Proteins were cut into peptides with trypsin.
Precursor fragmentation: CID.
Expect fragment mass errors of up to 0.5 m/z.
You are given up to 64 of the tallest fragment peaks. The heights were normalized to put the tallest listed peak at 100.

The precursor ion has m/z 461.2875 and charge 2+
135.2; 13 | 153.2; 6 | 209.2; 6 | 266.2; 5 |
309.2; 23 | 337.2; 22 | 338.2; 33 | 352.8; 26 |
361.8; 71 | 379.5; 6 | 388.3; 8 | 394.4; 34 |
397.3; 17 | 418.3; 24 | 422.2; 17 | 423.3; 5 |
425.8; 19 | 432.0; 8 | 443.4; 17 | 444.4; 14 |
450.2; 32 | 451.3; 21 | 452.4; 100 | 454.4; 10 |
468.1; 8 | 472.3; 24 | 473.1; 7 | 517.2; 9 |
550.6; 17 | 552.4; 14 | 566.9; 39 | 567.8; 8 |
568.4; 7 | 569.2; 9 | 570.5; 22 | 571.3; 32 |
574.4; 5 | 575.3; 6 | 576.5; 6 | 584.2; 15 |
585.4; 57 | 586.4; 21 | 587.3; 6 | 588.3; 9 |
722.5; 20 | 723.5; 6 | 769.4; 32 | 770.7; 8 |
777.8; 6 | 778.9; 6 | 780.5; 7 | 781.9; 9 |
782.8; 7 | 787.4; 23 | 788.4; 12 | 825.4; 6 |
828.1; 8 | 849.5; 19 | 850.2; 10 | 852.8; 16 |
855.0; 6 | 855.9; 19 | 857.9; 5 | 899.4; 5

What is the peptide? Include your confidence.
#1 AGAHLK(+6.02)GGAK(+6.02), high

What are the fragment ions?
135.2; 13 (y1-H2O) | 153.2; 6 (y1) | 209.2; 6 (unknown) | 266.2; 5 (unknown) |
309.2; 23 (a4) | 337.2; 22 (b4) | 338.2; 33 (y4) | 352.8; 26 (unknown) |
361.8; 71 (y7 2+) | 379.5; 6 (unknown) | 388.3; 8 (unknown) | 394.4; 34 (unknown) |
397.3; 17 (y8 2+) | 418.3; 24 (unknown) | 422.2; 17 (a5) | 423.3; 5 (unknown) |
425.8; 19 (y9 2+) | 432.0; 8 (unknown) | 443.4; 17 (unknown) | 444.4; 14 (unknown) |
450.2; 32 (b5) | 451.3; 21 (unknown) | 452.4; 100 (precursor-H2O 2+) | 454.4; 10 (y5-H2O) |
468.1; 8 (unknown) | 472.3; 24 (y5) | 473.1; 7 (unknown) | 517.2; 9 (unknown) |
550.6; 17 (unknown) | 552.4; 14 (unknown) | 566.9; 39 (unknown) | 567.8; 8 (unknown) |
568.4; 7 (y6-NH3) | 569.2; 9 (unknown) | 570.5; 22 (unknown) | 571.3; 32 (unknown) |
574.4; 5 (unknown) | 575.3; 6 (unknown) | 576.5; 6 (unknown) | 584.2; 15 (unknown) |
585.4; 57 (y6) | 586.4; 21 (y6 isotope) | 587.3; 6 (unknown) | 588.3; 9 (unknown) |
722.5; 20 (y7) | 723.5; 6 (y7 isotope) | 769.4; 32 (b9) | 770.7; 8 (unknown) |
777.8; 6 (unknown) | 778.9; 6 (unknown) | 780.5; 7 (unknown) | 781.9; 9 (unknown) |
782.8; 7 (unknown) | 787.4; 23 (unknown) | 788.4; 12 (unknown) | 825.4; 6 (unknown) |
828.1; 8 (unknown) | 849.5; 19 (unknown) | 850.2; 10 (unknown) | 852.8; 16 (unknown) |
855.0; 6 (unknown) | 855.9; 19 (unknown) | 857.9; 5 (unknown) | 899.4; 5 (unknown)

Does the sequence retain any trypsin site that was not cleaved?
None.

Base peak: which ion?
The peak at m/z 452.4 is assigned to precursor-H2O 2+, which represents the whole peptide after loss of water.

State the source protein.
Glyceraldehyde-3-phosphate dehydrogenase (Gapdh, P16858), residues 106 to 115; the same sequence is also encoded elsewhere (other genes: 3).